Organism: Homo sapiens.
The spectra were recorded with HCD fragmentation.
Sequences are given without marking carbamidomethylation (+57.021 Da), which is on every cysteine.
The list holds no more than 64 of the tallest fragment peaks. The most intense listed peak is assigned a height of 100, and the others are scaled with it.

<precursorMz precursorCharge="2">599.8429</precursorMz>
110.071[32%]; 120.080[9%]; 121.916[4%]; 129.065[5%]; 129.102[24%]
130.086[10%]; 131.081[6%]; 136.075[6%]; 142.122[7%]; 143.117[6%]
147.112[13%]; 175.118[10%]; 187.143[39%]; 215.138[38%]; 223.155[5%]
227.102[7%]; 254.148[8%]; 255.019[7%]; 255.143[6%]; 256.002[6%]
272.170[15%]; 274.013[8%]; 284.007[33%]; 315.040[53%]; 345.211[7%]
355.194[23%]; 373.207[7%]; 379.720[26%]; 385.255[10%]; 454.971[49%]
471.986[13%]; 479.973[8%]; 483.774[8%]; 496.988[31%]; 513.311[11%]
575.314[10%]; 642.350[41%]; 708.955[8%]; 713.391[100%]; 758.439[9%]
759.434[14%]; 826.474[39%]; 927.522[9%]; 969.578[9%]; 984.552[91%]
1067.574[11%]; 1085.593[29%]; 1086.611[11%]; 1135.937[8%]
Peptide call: ITGTLAQ(deam)QLPR (fairly high, 95%)
Formula: C52H91N15O17
Calculated monoisotopic mass: 1197.6717 Da
Backbone bonds with an ion: 9 of 10
Source protein: Ankyrin repeat domain-containing protein 16 (ANKRD16, Q6P6B7)
Peaks accounted for:
y1: 175.118
y2: 272.170
y3: 385.255
y4: 513.311
y5: 642.350
y6: 713.391
y7: 826.474
y9: 984.552
y10: 1085.593
b2: 215.138
b4: 373.207
b9: 927.522
y2-17: 255.143
y9-18^2: 483.774
y10-18: 1067.574
b3-18: 254.148
b4-18: 355.194
a2: 187.143
a4: 345.211